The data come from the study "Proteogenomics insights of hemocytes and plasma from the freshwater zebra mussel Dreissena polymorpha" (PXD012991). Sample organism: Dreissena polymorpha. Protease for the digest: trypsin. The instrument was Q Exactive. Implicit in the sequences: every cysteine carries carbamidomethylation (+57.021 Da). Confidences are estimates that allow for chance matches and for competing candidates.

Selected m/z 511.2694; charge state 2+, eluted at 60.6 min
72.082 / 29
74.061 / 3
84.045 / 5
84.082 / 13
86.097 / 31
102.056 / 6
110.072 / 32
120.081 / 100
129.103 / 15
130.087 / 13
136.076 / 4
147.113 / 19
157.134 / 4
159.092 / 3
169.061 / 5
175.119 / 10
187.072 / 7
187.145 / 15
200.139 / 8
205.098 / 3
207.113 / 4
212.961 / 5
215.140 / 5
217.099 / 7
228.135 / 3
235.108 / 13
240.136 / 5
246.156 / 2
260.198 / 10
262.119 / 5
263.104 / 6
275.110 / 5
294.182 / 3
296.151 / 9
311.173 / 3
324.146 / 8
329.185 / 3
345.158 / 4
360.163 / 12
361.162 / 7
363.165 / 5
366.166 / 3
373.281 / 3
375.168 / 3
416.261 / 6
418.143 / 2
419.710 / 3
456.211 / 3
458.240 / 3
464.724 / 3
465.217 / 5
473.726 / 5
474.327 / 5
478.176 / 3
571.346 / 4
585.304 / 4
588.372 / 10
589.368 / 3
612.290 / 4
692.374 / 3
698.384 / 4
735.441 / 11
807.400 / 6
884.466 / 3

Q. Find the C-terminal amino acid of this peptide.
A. Lysine (K).

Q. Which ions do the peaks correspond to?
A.
* 147.113 = y1
* 294.182 = y2
* 585.304 = y5
* 698.384 = y6
* 884.466 = y7
* 324.146 = b2
* 129.103 = y1-18
* 130.087 = y1-17
* 296.151 = a2
* 205.098 = internal-FG
* 207.113 = internal-SF-28
* 217.099 = internal-SF-18
* 235.108 = internal-SF
* 84.082 = immonium K-17
* 86.097 = immonium L/I
* 110.072 = immonium H
* 120.081 = immonium F
* 159.092 = immonium W

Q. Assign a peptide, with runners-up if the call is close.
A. HWLFGSFK (prob. 0.90)
Probable second peptide in the scan: EGVFNTIIK [z=2] - b2 187.072, y2 260.198, y3 373.281, y4 474.327, y5 588.372, y6 735.441